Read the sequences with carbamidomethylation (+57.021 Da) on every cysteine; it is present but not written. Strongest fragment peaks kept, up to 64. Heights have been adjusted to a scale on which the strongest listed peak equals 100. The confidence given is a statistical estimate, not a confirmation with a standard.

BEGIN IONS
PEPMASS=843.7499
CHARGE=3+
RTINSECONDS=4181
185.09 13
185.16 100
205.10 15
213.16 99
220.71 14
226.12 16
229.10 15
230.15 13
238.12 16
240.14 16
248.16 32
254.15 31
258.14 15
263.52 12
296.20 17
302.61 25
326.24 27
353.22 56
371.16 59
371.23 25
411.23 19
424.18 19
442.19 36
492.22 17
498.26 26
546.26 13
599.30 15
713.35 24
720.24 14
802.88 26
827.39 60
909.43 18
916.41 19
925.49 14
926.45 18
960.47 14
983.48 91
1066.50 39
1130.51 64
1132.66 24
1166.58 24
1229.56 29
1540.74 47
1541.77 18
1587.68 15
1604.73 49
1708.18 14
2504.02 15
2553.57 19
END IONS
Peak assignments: 185.09 [internal-PS], 185.16 [a2], 213.16 [b2], 229.10 [internal-PM], 230.15 [y2-H2O], 248.16 [y2], 326.24 [b3], 371.16 [internal-PSAD], 411.23 [y3], 442.19 [internal-PSADA], 498.26 [y4], 599.30 [y5], 713.35 [y6], 802.88 [y14^2+], 827.39 [y7], 909.43 [y8-NH3], 925.49 [b10], 926.45 [y8], 983.48 [y9], 1130.51 [y10], 1229.56 [y11], 1540.74 [y14-CH4SO], 1604.73 [y14]
Putative IDs:
* VIISAPSADAPMFVM[Oxidation]GVNNTSYTK: 99%
Mods: oxidation on M15
Formula: C111H177N27O36S2
Theoretical neutral mass: 2528.2291 Da
Precursor mass error: -0.5 ppm
Intensity explained: 63%
From protein: Glyceraldehyde-3-phosphate dehydrogenase (ASPBRDRAFT_196232, A0A1L9UKG1)
Residues: 118-141
Stretches of unproven order: V1-I2, S4-A10, P11-F13, T23-K24

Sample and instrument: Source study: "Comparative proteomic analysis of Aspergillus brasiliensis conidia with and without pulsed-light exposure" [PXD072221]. The sample is from Aspergillus brasiliensis CBS 101740. Sample conditions: strain: CBS 101740; material: conidia; treatment: pulsed light; dose: 1.24 J/cm2. The protein sample was treated with trypsin for digestion. The instrument used was Q Exactive HF.